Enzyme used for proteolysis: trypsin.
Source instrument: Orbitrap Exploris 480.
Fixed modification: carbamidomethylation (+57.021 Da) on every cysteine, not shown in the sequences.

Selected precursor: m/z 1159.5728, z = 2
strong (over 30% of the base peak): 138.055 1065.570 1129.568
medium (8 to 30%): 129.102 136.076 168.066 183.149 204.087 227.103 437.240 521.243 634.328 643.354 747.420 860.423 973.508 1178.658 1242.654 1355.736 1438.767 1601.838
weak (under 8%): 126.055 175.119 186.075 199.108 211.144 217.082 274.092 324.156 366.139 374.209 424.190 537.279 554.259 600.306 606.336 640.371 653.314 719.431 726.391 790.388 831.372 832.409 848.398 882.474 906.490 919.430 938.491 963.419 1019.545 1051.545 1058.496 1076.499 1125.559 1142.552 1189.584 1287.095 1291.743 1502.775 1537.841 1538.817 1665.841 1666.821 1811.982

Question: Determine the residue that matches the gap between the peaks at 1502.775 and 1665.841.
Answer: The residue mass of tyrosine (Y) is 163.063, which matches the gap of 163.066.

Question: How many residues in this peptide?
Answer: 20 residues.

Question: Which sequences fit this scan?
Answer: SEPEPIYM[Oxidation]LIPLEM[Oxidation]PSANVR, high

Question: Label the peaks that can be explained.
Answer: Imm-Y = 136.08, y1 = 175.12, b2 = 217.08, internal PEP = 324.16, internal PIY = 374.21, internal IYM[Oxidation] = 424.19, internal PEPI = 437.24, internal PIYM[Oxidation] = 521.24, internal IYM[Oxidation]L = 537.28, internal PEPIY = 600.31, internal PIYM[Oxidation]L = 634.33, y6 = 643.35, b6 = 653.31, y7-CH4SO = 726.39, y7 = 790.39, y16-CH4SO^2 = 906.49, y8 = 919.43, y16^2 = 938.49, b8 = 963.42, y18-CH4SO^2 = 1019.55, y18^2 = 1051.55, b9-H2O = 1058.50, y10-CH4SO = 1065.57, b9 = 1076.50, y10 = 1129.57, y11-CH4SO = 1178.66, b10 = 1189.58, y11 = 1242.65, y12-CH4SO = 1291.74, y12 = 1355.74, y13-CH4SO = 1438.77, y13 = 1502.78, y14-CH4SO = 1601.84, y14 = 1665.84, y16-CH4SO = 1811.98

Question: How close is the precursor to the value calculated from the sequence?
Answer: The m/z should be 1159.5740 in theory, so the error is -1.0 ppm.